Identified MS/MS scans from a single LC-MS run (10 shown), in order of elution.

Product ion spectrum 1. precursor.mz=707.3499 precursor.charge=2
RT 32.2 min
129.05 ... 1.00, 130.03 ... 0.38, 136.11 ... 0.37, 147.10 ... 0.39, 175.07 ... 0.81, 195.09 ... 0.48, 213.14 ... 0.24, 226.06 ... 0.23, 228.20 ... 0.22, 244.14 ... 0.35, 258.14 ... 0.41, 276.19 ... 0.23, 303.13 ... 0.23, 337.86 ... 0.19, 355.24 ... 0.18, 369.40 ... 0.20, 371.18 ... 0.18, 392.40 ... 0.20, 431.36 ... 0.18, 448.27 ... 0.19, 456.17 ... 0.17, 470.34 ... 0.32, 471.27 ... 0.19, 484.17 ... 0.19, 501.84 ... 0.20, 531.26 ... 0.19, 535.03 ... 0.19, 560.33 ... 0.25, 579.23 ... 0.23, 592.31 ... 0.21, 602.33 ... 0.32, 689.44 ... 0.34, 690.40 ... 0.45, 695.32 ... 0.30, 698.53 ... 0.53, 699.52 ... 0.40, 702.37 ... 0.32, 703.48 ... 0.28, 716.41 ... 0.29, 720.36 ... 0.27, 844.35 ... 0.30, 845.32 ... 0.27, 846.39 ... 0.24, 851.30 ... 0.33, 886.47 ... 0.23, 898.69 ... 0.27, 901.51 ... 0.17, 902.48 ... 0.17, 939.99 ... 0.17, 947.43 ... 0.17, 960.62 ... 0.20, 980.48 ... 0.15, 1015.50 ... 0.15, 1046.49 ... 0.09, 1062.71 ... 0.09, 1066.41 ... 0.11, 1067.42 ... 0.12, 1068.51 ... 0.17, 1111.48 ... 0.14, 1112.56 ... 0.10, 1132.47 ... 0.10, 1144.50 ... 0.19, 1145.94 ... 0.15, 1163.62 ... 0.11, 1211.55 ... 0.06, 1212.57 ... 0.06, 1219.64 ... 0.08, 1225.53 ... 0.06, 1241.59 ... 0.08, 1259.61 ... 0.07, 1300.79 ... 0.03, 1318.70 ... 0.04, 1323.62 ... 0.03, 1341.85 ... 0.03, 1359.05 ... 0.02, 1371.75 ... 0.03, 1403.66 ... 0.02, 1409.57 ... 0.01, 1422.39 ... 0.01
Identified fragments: y1 at 175.07, y2 at 303.13, y8 at 1015.50, y9 at 1144.50, b6 at 716.41, b9 at 1111.48, a3 at 371.18, a8 at 980.48, a10 at 1211.55, p-H2O^2 at 698.53, immonium Y at 136.11, b9 13C at 1112.56
Candidate sequences:
1. LREVAFEYCQR	0.90
Precursor neutral mass: 1412.685 Da

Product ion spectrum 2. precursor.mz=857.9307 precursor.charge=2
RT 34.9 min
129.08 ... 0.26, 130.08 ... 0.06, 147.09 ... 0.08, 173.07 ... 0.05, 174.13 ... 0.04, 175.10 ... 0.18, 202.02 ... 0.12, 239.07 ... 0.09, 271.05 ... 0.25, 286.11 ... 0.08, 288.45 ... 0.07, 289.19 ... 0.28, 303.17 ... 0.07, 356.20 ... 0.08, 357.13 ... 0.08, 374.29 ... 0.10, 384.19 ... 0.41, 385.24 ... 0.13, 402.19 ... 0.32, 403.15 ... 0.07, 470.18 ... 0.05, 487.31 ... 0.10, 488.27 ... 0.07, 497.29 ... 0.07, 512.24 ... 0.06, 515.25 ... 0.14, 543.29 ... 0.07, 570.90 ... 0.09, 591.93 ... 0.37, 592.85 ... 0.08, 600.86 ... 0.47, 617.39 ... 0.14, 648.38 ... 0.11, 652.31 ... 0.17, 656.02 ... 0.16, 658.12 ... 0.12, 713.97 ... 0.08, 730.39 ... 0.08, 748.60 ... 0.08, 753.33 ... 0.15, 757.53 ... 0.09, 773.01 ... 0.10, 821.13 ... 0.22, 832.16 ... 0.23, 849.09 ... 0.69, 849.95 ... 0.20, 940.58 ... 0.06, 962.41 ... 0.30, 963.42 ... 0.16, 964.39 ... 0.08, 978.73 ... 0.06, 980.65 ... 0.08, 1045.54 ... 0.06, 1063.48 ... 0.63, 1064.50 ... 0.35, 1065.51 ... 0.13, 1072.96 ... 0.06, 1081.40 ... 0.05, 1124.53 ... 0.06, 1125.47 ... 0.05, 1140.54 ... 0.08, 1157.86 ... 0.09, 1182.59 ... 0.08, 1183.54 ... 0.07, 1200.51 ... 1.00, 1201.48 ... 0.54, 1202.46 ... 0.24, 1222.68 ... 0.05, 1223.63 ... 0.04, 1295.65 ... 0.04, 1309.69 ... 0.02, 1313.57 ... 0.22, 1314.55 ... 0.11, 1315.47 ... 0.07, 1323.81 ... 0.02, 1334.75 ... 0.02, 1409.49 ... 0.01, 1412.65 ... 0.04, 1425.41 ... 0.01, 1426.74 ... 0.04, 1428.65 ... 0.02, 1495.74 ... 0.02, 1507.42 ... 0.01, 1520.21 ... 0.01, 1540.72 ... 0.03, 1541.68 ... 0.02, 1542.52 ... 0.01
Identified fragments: y1 at 175.10, y2 at 303.17, y5 at 617.39, y6 at 730.39, y8 at 962.41, y9 at 1063.48, y10 at 1200.51, y10^2 at 600.86, y12 at 1426.74, y12^2 at 713.97, y13^2 at 757.53, b2 at 202.02, b3 at 289.19, b5 at 515.25, b6 at 652.31, b7 at 753.33, b13 at 1412.65, b14 at 1540.72, y2-NH3 at 286.11, y4-H2O at 512.24, y9-H2O at 1045.54, y10-H2O at 1182.59, y10-H2O^2 at 591.93, y13-H2O at 1495.74, b3-H2O at 271.05, b5-H2O at 497.29, b10-NH3 at 1081.40, a5 at 487.31, b4-H2O or y3-H2O at 384.19, y3 or b4 at 402.19, y11-H2O^2 or b12-H2O^2 at 648.38, b12 or y11 at 1313.57, p-H2O^2 at 849.09, y8 13C at 963.42, y9 13C at 1064.50, y10 13C at 1201.48, b14 13C at 1541.68
Candidate sequences:
1. SNSLIHTECLSQVQR	0.90
Precursor neutral mass: 1713.847 Da

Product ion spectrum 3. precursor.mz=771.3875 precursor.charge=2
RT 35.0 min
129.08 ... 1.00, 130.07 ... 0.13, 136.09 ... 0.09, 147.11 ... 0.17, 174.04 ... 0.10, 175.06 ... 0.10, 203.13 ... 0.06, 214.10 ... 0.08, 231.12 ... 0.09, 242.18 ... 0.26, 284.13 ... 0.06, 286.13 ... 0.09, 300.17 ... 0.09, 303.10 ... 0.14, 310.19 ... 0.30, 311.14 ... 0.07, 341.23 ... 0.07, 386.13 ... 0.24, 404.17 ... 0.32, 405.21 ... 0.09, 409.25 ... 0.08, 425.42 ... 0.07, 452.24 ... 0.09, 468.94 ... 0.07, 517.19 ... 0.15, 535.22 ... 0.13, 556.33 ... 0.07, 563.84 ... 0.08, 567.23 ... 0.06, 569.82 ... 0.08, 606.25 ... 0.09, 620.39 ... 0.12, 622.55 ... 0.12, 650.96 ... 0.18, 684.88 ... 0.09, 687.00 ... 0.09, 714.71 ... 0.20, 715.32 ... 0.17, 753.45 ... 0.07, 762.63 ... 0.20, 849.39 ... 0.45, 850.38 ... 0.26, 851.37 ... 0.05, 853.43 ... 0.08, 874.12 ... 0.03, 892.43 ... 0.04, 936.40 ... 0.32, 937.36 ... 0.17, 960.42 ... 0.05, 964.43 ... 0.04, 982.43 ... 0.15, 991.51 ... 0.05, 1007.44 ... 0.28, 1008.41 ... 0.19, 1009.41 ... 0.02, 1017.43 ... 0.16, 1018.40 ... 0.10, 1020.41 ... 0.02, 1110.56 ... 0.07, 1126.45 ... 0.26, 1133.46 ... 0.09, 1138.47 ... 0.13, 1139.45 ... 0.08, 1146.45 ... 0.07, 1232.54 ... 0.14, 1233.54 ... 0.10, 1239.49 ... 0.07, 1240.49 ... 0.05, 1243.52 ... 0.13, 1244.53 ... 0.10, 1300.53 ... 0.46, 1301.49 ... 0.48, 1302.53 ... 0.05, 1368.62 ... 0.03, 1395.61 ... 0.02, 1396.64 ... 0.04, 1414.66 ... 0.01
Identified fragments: y1 at 147.11, y2 at 310.19, y3 at 409.25, y4 at 556.33, y7^2 at 452.24, y8 at 960.42, y9 at 1017.43, y10 at 1146.45, y11 at 1243.52, y11^2 at 622.55, y12 at 1300.53, y12^2 at 650.96, y13^2 at 715.32, b2 at 242.18, b11 at 1133.46, b11^2 at 567.23, b12 at 1232.54, b13 at 1395.61, y1-H2O at 129.08, a2 at 214.10, p-H2O^2 at 762.63, immonium Y at 136.09, y9 13C at 1018.40, b12 13C at 1233.54, y11 13C at 1244.53
Candidate sequences:
1. LKGPEGGSEMFVYK	0.99
Intensity explained: 41% | Cleavages seen: 11 of 13 | Precursor neutral mass: 1540.760 Da | Residues the ladder does not order: S8-M10

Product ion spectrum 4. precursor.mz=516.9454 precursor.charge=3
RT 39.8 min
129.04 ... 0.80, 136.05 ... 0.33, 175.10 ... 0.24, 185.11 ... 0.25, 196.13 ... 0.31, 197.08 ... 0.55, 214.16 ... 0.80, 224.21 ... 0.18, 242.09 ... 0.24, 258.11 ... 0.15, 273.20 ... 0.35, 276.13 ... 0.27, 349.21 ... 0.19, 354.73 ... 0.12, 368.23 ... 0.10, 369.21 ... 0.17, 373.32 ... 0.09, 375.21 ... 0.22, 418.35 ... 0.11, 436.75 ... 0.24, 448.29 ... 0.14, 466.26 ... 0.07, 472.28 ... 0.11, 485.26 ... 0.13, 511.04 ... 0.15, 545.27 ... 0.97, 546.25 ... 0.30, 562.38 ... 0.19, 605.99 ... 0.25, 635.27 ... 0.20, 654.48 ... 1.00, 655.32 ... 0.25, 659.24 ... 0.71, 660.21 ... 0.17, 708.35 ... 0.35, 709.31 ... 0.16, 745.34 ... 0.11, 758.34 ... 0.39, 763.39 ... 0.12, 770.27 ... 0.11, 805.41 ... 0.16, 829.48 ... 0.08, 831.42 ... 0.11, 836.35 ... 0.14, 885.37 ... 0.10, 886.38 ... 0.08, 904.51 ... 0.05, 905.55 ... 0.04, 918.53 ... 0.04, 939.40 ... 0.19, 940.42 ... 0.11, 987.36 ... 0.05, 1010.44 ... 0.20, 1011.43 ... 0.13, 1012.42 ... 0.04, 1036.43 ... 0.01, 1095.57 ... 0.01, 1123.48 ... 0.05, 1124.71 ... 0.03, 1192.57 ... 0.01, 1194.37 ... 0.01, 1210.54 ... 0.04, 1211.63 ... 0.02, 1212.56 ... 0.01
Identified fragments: y1 at 175.10, y3 at 349.21, y4 at 448.29, y5 at 545.27, y5^2 at 273.20, y6 at 708.35, y6^2 at 354.73, y7 at 836.35, y8 at 939.40, y9 at 1010.44, y10 at 1123.48, y10^2 at 562.38, y10^3 at 375.21, y11 at 1210.54, y11^2 at 605.99, y12^2 at 654.48, y12^3 at 436.75, b2 at 242.09, b12-H2O^2 at 635.27, a2 at 214.16, p-H2O^3 at 511.04, immonium Y at 136.05, y5 13C at 546.25, y6 13C at 709.31, y8 13C at 940.42, y9 13C at 1011.43, y11 13C at 1211.63
Candidate sequences:
1. QLPSLACKYPVSSR	0.90
Precursor neutral mass: 1547.814 Da

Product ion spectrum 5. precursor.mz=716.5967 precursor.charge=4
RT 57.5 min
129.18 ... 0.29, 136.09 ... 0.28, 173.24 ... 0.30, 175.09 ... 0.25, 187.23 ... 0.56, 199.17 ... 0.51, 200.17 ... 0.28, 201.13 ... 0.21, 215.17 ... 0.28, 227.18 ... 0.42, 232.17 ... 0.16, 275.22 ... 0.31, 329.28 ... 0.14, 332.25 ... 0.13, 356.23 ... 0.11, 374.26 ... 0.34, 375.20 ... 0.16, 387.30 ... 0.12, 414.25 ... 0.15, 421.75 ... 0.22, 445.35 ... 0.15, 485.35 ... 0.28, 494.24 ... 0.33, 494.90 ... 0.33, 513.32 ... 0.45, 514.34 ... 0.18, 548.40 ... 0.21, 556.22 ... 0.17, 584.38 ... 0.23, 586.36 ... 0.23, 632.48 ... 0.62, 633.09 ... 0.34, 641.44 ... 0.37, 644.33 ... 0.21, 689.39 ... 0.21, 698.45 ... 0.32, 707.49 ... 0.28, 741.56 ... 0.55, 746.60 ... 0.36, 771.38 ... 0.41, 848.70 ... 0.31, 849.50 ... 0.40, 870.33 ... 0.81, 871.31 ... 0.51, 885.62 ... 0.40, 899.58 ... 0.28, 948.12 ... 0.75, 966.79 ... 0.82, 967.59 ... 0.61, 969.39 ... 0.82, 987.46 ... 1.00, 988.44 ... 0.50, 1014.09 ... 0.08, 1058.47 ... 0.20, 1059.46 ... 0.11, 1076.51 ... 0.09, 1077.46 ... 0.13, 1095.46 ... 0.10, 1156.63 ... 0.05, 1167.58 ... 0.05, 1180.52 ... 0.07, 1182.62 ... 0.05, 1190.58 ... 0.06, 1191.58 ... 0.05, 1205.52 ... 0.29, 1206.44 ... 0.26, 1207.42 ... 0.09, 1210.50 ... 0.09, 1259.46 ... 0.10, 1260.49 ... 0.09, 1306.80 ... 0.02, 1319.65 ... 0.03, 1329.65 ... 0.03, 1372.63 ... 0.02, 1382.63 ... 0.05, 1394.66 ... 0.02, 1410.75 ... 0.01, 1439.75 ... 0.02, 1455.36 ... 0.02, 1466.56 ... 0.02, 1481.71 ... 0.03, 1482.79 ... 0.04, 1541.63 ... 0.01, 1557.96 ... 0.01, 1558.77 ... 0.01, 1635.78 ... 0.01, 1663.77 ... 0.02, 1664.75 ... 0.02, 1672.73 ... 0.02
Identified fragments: y1 at 175.09, y2 at 232.17, y3^2 at 173.24, y5 at 513.32, y6 at 584.38, y10 at 1095.46, y10^2 at 548.40, y11 at 1210.50, y12^2 at 641.44, y13 at 1394.66, y14 at 1481.71, y14^2 at 741.56, y14^3 at 494.90, y16^2 at 848.70, y17^2 at 899.58, y18^2 at 948.12, y18^3 at 632.48, b5 at 556.22, b8 at 771.38, b9 at 870.33, b10 at 969.39, b10^2 at 485.35, b12 at 1167.58, b14 at 1382.63, y2-NH3 at 215.17, y10-H2O at 1077.46, y5 13C at 514.34, b9 13C at 871.31
Candidate sequences:
1. MCLAHSAGVVPTSQSLADMQDHAPAIGR	0.90
Precursor neutral mass: 2862.358 Da

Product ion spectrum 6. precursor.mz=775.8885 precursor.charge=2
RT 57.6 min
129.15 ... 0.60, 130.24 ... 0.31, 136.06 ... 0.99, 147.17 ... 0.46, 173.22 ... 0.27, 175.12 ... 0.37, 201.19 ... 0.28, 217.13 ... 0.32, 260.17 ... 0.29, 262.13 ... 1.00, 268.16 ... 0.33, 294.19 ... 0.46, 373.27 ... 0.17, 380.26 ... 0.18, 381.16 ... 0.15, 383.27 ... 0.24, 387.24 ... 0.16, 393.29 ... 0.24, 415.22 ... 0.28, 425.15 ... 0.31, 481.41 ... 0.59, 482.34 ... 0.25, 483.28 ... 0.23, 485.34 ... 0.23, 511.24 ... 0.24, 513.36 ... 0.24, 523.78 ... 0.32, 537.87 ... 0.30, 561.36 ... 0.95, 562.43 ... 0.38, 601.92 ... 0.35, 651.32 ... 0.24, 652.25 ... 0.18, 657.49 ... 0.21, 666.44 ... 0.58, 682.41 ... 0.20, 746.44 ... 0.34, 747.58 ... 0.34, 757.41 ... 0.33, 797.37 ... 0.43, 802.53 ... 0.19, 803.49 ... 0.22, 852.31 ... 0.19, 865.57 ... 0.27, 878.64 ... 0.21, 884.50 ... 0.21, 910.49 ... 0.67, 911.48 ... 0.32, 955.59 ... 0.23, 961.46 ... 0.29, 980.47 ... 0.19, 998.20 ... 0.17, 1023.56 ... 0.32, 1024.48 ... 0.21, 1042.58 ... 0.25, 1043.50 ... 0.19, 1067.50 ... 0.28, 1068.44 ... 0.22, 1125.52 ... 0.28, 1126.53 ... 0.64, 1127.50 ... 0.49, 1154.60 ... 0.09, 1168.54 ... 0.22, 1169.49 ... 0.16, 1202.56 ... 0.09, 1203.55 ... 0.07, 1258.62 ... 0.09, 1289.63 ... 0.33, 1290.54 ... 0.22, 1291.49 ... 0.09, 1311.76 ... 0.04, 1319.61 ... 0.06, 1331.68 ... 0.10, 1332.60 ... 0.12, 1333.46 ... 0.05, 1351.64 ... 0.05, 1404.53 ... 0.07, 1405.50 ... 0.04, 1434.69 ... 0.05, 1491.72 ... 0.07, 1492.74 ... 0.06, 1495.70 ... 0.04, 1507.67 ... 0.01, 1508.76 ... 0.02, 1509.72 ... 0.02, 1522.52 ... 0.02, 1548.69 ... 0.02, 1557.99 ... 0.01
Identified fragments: y1 at 147.17, y2 at 260.17, y6 at 682.41, y7 at 797.37, y8 at 910.49, y9 at 1023.56, y10 at 1126.53, y11 at 1289.63, b2 at 262.13, b3 at 425.15, b12 at 1404.53, y1-H2O at 129.15, b4-NH3 at 511.24, b7-NH3 at 852.31, b8-H2O at 980.47, immonium Y at 136.06, y8 13C at 911.48, y9 13C at 1024.48, y10 13C at 1127.50, y11 13C at 1290.54, b12 13C at 1405.50
Candidate sequences:
1. FNYCILDEGHVIK	0.90
Precursor neutral mass: 1549.762 Da

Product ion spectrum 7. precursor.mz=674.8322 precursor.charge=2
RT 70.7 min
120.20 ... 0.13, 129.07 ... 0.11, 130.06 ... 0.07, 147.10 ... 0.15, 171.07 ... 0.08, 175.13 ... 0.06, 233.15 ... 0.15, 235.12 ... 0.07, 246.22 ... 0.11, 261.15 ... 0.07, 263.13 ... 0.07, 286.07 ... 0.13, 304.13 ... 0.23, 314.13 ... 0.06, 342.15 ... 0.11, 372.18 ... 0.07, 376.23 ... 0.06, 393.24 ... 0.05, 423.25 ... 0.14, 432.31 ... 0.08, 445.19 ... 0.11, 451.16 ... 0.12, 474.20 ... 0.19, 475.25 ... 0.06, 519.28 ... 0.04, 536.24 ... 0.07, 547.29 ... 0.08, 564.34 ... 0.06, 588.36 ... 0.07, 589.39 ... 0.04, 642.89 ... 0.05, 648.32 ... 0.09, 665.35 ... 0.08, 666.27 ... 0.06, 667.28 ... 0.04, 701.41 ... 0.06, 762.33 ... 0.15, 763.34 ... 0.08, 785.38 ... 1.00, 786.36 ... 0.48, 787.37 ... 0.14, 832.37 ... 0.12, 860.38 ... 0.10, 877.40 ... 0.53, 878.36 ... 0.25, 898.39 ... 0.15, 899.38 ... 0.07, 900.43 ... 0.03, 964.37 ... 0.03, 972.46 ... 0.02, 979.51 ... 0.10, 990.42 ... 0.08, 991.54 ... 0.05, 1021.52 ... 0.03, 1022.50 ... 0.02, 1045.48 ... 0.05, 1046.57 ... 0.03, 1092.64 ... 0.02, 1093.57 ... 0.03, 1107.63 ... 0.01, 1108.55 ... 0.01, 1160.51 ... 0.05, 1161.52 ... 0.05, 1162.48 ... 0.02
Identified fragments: y1 at 175.13, y4 at 474.20, y7 at 785.38, y7^2 at 393.24, y8 at 898.39, y9 at 1045.48, y10 at 1160.51, b3 at 304.13, b4 at 451.16, b5 at 564.34, b2-H2O at 171.07, b3-H2O at 286.07, a4 at 423.25, a5 at 536.24, immonium F at 120.20, y4 13C at 475.25, y7 13C at 786.36, y8 13C at 899.38, y9 13C at 1046.57
Candidate sequences:
1. STDFLPVDCPVR	0.90
Precursor neutral mass: 1347.650 Da

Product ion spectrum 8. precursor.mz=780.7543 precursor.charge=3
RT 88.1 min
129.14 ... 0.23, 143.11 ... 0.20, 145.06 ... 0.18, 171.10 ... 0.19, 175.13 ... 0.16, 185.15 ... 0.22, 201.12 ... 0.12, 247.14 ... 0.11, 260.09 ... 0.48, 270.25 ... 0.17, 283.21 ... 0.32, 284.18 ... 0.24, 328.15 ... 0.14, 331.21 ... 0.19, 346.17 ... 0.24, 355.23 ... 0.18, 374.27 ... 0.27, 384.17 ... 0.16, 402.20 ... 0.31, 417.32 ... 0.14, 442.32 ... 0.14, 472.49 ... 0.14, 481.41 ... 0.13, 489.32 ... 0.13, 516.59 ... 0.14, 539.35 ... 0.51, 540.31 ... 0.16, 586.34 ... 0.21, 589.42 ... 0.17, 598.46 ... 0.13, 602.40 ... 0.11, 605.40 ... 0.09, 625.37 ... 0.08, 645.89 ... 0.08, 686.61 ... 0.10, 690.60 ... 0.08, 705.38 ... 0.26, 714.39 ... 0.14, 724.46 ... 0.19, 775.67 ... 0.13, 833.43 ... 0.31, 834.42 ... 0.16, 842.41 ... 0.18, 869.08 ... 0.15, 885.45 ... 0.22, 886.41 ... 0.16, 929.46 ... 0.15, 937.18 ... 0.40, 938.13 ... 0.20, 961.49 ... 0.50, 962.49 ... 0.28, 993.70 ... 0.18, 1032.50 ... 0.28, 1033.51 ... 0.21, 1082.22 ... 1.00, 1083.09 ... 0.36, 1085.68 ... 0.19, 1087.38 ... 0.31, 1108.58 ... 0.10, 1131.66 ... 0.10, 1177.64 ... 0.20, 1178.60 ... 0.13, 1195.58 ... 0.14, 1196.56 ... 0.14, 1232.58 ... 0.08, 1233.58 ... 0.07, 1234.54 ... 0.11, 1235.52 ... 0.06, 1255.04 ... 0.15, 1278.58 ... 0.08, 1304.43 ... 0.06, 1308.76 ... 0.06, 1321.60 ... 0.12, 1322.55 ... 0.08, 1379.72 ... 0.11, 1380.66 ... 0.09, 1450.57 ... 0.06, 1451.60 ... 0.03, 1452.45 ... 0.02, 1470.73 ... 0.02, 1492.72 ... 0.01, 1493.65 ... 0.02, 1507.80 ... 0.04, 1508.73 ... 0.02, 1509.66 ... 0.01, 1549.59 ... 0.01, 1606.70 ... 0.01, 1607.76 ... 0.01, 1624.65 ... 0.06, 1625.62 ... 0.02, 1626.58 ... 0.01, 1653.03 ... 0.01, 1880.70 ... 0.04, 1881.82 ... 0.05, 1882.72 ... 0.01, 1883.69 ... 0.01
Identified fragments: y1 at 175.13, y3 at 374.27, y4 at 489.32, y5 at 602.40, y6 at 705.38, y7 at 833.43, y7^2 at 417.32, y8 at 961.49, y9 at 1032.50, y11 at 1232.58, y13 at 1492.72, y14 at 1607.76, y16^2 at 937.18, y16^3 at 625.37, y17^2 at 993.70, y18^3 at 686.61, y19^2 at 1085.68, b2 at 171.10, b4 at 355.23, b6 at 605.40, b10 at 1108.58, b11 at 1195.58, b11^2 at 598.46, b12 at 1308.76, b14 at 1507.80, b11-H2O at 1177.64, b11-H2O^2 at 589.42, b12-H2O^2 at 645.89, a2 at 143.11, b9^2 or y8^2 at 481.41, y12 or b13 at 1379.72, y7 13C at 834.42, y8 13C at 962.49, y9 13C at 1033.51, b11-H2O 13C at 1178.60, y11 13C at 1233.58, b14 13C at 1508.73
Candidate sequences:
1. AVLALHQDLFSLAQQCIDKAR	0.90
Precursor neutral mass: 2339.241 Da

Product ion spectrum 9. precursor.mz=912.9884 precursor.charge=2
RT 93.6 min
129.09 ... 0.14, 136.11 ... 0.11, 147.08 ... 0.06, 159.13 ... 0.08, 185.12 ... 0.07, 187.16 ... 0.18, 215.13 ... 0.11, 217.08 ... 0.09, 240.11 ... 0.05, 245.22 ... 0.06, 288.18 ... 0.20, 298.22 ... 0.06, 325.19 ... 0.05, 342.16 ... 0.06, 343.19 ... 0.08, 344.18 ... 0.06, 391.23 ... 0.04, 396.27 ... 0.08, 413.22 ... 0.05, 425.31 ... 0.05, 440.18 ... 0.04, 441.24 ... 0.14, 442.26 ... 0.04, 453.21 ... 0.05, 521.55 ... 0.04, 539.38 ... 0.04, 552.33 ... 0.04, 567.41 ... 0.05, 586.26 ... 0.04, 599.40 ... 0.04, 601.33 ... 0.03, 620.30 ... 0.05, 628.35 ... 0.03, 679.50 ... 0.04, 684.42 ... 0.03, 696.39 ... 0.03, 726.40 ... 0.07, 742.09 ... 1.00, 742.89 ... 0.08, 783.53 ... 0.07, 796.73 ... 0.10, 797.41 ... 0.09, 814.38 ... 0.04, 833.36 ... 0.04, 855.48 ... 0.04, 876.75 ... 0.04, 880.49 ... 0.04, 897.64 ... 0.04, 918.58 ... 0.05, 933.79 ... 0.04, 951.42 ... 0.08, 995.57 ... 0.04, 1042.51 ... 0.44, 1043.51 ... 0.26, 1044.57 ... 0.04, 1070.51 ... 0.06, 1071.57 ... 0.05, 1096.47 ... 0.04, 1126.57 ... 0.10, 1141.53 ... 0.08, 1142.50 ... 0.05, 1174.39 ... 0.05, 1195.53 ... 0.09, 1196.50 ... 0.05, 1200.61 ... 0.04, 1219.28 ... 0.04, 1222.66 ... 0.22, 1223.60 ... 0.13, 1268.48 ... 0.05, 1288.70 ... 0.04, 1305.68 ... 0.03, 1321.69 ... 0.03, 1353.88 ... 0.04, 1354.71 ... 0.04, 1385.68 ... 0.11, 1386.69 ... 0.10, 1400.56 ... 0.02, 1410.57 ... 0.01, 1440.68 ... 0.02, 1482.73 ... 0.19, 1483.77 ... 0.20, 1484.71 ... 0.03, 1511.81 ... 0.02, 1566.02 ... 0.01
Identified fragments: y2 at 288.18, y6 at 628.35, y10 at 1042.51, y11 at 1141.53, y12 at 1288.70, y13 at 1385.68, y14 at 1482.73, y14^2 at 742.09, b2 at 215.13, b3 at 343.19, b4 at 440.18, b6 at 684.42, b7 at 783.53, b8 at 880.49, b3-H2O at 325.19, a2 at 187.16, y15-H2O^2 or y15-NH3^2 at 797.41, y10 13C at 1043.51, y11 13C at 1142.50, y13 13C at 1386.69, y14 13C at 1483.77
Candidate sequences:
1. TIQPPFVPTLCGPADLR	0.90
Precursor neutral mass: 1823.962 Da

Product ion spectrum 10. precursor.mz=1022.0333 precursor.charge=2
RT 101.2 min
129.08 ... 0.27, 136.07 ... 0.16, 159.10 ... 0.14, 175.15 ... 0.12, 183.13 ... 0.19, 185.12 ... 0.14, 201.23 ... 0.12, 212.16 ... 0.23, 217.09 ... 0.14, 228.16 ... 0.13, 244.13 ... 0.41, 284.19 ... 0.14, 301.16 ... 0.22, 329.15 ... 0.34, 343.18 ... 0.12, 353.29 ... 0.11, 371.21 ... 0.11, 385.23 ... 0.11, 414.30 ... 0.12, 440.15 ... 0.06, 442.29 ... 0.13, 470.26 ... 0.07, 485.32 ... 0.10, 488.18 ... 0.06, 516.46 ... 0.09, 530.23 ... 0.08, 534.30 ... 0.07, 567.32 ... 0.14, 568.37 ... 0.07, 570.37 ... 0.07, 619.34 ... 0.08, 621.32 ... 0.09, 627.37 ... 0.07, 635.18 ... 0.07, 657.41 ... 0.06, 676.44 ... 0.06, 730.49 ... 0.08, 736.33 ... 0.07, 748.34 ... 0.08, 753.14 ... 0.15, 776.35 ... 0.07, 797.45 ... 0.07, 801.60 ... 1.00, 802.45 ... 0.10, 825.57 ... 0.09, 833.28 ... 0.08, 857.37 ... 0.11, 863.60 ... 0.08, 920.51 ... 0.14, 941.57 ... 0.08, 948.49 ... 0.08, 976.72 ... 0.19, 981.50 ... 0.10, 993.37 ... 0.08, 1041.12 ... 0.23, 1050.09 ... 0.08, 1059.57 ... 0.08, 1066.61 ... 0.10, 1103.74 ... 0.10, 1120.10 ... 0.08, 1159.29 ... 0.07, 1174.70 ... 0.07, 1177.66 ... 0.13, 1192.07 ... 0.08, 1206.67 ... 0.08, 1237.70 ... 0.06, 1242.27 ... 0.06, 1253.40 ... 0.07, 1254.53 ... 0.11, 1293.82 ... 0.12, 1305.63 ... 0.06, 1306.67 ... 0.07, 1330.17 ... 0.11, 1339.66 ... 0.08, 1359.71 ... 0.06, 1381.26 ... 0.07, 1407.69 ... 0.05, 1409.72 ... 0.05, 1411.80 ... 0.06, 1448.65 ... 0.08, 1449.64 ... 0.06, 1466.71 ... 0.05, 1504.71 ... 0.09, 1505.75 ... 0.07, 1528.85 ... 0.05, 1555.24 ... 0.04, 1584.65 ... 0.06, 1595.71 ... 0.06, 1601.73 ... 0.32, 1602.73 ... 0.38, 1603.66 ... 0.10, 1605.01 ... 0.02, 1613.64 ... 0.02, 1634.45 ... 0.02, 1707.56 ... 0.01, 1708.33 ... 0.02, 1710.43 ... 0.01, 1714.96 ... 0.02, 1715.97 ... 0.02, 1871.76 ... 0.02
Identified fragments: y4 at 534.30, y5 at 621.32, y6 at 736.33, y11 at 1306.67, y12 at 1407.69, y13 at 1504.71, y13^2 at 753.14, y14 at 1601.73, y14^2 at 801.60, y15 at 1714.96, b4 at 329.15, b5 at 442.29, y1-H2O at 129.08, y14-NH3 at 1584.65, b3-H2O at 212.16, b7-NH3 at 619.34, b12-NH3 at 1177.66, a4 at 301.16, a5 at 414.30, y13 13C at 1505.75, y14 13C at 1602.73, y15 13C at 1715.97
Candidate sequences:
1. ASAVLPPTCIQLLDSSNWK	0.90
Precursor neutral mass: 2042.052 Da

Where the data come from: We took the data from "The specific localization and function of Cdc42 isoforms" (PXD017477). Organism: Homo sapiens. The study asks whether the two splice isoforms of CDC42, the ubiquitous (CDC42u) and the brain isoform (CDC42b), bind different partners. GFP-tagged constitutively active forms of each isoform, and a GFP-only control, were expressed in HEK cells and pulled down with GFP-Trap beads. Co-precipitated proteins were identified by LC-MS/MS with 4 replicates per condition. Conditions of this sample: strain: HEK; material: cell lysate; extract: GFP-Trap immunoprecipitation, on-bead trypsin/LysC digest; time: 2 days after transfection. Proteins were digested with trypsin. Acquired on Orbitrap Fusion with HCD. Fragment masses are of low resolution, good to about 0.5 m/z.